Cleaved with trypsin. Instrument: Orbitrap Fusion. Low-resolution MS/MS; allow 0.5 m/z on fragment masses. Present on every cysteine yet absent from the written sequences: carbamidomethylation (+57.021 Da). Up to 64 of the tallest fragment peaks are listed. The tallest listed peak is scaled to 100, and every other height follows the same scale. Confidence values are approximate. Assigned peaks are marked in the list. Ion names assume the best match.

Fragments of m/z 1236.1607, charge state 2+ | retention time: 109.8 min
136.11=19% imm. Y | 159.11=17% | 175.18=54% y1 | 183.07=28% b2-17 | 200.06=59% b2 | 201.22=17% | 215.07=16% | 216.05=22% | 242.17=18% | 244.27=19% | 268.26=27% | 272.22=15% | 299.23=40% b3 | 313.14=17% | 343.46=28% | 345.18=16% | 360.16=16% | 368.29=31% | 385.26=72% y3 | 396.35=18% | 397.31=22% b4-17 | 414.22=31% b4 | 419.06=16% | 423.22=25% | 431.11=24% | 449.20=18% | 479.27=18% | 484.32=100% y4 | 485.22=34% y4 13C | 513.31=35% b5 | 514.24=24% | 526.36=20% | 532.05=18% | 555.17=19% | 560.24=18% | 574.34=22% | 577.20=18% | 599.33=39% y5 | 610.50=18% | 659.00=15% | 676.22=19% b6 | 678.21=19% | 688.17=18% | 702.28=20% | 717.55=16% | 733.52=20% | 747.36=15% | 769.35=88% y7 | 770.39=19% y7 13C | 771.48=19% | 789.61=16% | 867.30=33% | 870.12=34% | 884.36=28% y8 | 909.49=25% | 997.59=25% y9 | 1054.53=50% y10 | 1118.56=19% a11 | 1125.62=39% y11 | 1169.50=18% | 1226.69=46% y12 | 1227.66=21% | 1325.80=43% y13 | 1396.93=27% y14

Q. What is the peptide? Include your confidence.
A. AQVDVYTLANAVTAGLDGLDVPLR (confident, 98%)

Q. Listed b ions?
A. b2, b3, b4, b5 and b6.

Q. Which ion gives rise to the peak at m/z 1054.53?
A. The ion at m/z 1054.53 is y10, corresponding to the last 10 residues (GLDGLDVPLR), charge 1+.

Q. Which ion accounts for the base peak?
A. m/z 484.32 is y4: the last 4 residues (VPLR), charge 1+.